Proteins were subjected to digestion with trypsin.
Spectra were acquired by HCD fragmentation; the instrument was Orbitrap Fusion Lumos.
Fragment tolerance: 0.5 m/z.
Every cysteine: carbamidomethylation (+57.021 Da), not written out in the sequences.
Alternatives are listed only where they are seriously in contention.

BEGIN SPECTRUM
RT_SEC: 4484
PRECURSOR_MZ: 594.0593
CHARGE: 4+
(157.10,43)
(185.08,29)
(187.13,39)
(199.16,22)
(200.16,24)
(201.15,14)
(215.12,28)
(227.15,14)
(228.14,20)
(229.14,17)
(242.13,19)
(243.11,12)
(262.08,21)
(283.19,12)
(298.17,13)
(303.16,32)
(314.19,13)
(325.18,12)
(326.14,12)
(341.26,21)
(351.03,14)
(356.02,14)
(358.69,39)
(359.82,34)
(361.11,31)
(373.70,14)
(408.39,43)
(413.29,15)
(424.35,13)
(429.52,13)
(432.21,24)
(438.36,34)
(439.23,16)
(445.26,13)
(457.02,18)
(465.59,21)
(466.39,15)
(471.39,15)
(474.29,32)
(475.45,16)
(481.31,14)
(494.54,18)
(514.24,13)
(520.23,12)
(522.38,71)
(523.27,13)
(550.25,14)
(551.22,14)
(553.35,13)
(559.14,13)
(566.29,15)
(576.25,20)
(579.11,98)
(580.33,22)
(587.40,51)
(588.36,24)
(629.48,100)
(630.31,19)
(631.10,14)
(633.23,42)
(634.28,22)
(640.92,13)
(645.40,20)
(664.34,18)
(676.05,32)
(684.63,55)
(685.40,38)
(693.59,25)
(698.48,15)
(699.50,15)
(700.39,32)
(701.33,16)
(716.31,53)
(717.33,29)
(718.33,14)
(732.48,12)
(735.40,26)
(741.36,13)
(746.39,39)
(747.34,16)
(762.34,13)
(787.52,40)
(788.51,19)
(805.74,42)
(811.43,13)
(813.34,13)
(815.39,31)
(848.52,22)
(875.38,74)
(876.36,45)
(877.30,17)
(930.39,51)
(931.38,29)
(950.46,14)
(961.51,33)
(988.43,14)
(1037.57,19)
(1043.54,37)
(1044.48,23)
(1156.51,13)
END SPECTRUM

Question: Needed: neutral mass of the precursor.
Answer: The neutral mass is 2372.208 Da, from (m/z − 1.00728) × 4.

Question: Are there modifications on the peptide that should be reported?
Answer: Yes. What should be reported: oxidation on M1.

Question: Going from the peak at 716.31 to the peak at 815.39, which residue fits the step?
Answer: The gap equals 99.08 and corresponds to valine (V), which has a residue mass of 99.07.

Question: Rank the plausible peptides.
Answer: M[+15.9949]EKDLLELQTLIDVHFEQR
ID confidence: 0.99
Other candidates: none close

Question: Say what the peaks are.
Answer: 629.48 -> y(10) 2+, 579.11 -> y(4) or y(9) 2+, 875.38 -> b(7), 522.38 -> y(8) 2+, 716.31 -> y(5), 930.39 -> y(7), 876.36 -> b(7) isotope, 157.10 -> y(1)-H2O, 408.39 -> y(6) 2+, 633.23 -> b(5), 358.69 -> y(5) 2+, 746.39 -> b(6), 1043.54 -> y(8), 438.36 -> b(7) 2+, 303.16 -> y(2), 815.39 -> y(6), 931.38 -> y(7) isotope, 717.33 -> y(5) isotope, 693.59 -> y(11) 2+, 432.21 -> y(3), 1044.48 -> y(8) isotope, 634.28 -> b(5) isotope, 747.34 -> b(6) isotope, 373.70 -> b(6) 2+, 988.43 -> b(8), 1156.51 -> y(9), 520.23 -> b(4)

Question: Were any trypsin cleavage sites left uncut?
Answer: Missed sites: 1, after K3.

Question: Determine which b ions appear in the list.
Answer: b4, b5, b6, b7 and b8.